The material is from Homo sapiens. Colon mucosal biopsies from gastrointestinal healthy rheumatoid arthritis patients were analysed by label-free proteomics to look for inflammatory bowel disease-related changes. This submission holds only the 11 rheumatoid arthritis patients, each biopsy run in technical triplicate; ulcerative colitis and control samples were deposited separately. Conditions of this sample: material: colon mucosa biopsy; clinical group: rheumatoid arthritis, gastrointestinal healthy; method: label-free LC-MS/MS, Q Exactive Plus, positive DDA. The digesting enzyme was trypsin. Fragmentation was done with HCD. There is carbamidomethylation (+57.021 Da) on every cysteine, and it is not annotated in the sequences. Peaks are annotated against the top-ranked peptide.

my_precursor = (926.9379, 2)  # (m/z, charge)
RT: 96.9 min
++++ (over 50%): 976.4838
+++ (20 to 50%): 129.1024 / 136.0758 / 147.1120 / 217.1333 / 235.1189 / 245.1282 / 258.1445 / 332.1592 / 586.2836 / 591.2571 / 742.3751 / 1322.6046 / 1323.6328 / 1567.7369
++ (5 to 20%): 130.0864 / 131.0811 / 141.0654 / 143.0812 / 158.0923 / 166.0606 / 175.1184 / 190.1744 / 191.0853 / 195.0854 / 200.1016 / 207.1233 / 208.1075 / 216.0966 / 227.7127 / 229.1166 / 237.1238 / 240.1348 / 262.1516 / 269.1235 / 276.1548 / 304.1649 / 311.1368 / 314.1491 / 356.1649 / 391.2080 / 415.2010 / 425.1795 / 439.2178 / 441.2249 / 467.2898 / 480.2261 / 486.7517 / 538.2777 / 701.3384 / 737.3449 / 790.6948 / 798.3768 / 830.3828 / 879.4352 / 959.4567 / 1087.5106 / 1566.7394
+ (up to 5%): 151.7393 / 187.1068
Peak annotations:
y_1 +K 147.1120
y_2 +E 276.1548
y_3 +Y 439.2178
y_4 +F 586.2836
y_6 +GV 742.3751
y_7 +H 879.4352
y_8 +P 976.4838
y_11 +SMQ 1322.6046
y_13 +PF 1566.7394
y_1-H2O 129.1024
y_1-NH3 130.0864
y_2-H2O 258.1445
y_8-NH3 959.4567
y_9-NH3 1087.5106
b_2-H2O 141.0654
b_3-H2O 269.1235
a_2 131.0811
internal-HG 195.0854
internal-PH-CO 207.1233
internal-SQ 216.0966
internal-PF-CO 217.1333
internal-PH 235.1189
internal-PF 245.1282
internal-GVF 304.1649
internal-FY 311.1368
internal-PFS-H2O 314.1491
internal-PFS 332.1592
internal-PHGV 391.2080
internal-HGVF 441.2249
internal-PHGVF 538.2777
internal-PFSMQ 591.2571
internal-PHGVFY 701.3384
immonium Y 136.0758
Proposed peptide: ASQPFSMQPHGVFYEK
Assignment confidence: 99%
PTMs: none
Calculated mass: 1851.8614 Da
Mass error: -0.1 ppm
Protein match: Hephaestin (HEPH, Q9BQS7)
Position in protein: 476-491
Protein's organism: Homo sapiens
Precursor neutral mass: 1851.861 Da